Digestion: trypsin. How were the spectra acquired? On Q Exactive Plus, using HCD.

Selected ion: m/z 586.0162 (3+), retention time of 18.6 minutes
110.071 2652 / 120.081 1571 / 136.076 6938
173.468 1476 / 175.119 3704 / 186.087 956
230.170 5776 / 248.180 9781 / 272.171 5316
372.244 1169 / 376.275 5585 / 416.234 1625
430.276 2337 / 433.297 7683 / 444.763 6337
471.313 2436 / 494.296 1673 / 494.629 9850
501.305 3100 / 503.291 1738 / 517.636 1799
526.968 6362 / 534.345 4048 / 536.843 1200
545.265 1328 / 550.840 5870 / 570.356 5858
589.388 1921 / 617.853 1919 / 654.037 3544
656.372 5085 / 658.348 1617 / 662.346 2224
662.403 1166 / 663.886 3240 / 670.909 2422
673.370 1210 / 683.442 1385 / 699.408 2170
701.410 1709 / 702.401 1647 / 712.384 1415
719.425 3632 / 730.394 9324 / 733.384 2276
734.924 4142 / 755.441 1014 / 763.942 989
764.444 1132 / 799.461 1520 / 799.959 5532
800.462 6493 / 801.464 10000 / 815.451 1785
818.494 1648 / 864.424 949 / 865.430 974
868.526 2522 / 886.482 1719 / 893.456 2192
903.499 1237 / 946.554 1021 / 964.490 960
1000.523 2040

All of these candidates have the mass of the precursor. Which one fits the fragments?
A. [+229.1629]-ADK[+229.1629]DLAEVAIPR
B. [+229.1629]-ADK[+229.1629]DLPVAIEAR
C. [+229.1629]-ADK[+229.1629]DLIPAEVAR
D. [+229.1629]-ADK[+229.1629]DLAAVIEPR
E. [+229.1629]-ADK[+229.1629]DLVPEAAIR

Answer: E

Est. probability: 99%
Labelled peaks: b4++ = 444.763, b6++ = 550.840, tag ion = 230.170, y6+ = 656.372, b10++ = 734.924, y1+ = 175.119, b8++ = 663.886, b5++ = 501.305, y8+ = 868.526, y10++ = 670.909, y4+ = 430.276, b9++ = 699.408, b2+ = 416.234, y7+ = 755.441